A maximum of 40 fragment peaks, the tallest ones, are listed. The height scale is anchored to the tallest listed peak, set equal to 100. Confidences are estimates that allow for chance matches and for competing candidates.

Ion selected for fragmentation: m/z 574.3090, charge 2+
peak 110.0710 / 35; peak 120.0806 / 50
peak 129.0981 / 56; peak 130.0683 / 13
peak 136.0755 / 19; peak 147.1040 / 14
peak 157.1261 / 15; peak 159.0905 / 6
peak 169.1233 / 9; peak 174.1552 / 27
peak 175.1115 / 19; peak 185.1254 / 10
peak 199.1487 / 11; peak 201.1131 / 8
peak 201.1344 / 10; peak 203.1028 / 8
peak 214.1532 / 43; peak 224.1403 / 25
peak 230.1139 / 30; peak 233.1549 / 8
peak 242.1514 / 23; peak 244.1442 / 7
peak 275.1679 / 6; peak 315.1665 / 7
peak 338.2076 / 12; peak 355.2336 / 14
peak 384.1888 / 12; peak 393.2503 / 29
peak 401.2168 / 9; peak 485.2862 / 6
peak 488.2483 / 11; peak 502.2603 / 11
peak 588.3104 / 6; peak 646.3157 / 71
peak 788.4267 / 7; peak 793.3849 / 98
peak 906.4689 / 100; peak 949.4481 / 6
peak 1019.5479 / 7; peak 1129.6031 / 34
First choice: QLLFASSPER (confidence 0.99)
Molecular formula: C51H82N14O16
Calculated monoisotopic mass: 1146.6033 Da
Error: +0.1 ppm
Matched intensity: 53%
Bonds covered: 6 of 9
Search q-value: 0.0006
Residues the ladder does not order: A5-S6, P8-R10
Annotation: 906.4689 y8, 793.3849 y7, 646.3157 y6, 120.0806 F immonium, 214.1532 a2, 224.1403 b2-H2O, 242.1514 b2, 355.2336 b3, 384.1888 y3-NH3, 338.2076 b3-NH3, 488.2483 y4, 401.2168 y3, 1019.5479 y9

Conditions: Cleavage enzyme: trypsin.